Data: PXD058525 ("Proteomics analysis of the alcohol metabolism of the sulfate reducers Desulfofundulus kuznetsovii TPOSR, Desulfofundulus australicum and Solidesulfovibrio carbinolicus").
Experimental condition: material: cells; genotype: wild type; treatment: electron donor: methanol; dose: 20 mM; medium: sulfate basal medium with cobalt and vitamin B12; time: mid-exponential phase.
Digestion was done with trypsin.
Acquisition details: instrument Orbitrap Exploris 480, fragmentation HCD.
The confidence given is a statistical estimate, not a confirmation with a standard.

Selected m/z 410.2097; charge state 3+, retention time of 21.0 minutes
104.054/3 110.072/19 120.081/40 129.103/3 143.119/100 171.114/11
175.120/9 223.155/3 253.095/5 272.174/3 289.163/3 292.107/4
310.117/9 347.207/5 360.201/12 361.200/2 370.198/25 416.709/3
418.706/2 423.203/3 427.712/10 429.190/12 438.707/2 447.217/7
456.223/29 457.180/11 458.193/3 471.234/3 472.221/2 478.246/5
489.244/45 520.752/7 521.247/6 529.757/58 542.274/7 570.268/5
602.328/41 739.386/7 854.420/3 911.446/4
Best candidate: GIFGDHIEANR (very strong)
Mods: none; Formula: C53H81N17O17; Theoretical neutral mass: 1227.5996 Da; Matched intensity: 87%; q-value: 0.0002; Neutral mass: 1227.607 Da; Order taken from the database: G1-I2
Ions assigned:
104.054/3[unassigned] 110.072/19[imm(H)] 120.081/40[imm(F)] 129.103/3[unassigned] 143.119/100[a2] 171.114/11[b2]
175.120/9[y1] 223.155/3[unassigned] 253.095/5[int(DH)] 272.174/3[unassigned] 289.163/3[y2] 292.107/4[unassigned]
310.117/9[int(GDH)] 347.207/5[unassigned] 360.201/12[y3] 361.200/2[unassigned] 370.198/25[y6++] 416.709/3[unassigned]
418.706/2[y7-H2O++] 423.203/3[int(GDHI)] 427.712/10[y7++] 429.190/12[unassigned] 438.707/2[unassigned] 447.217/7[y8-H2O++]
456.223/29[y8++] 457.180/11[unassigned] 458.193/3[unassigned] 471.234/3[y4-H2O] 472.221/2[b5-H2O] 478.246/5[unassigned]
489.244/45[y4] 520.752/7[y9-H2O++] 521.247/6[y9-NH3++] 529.757/58[y9++] 542.274/7[unassigned] 570.268/5[unassigned]
602.328/41[y5] 739.386/7[y6] 854.420/3[y7] 911.446/4[y8]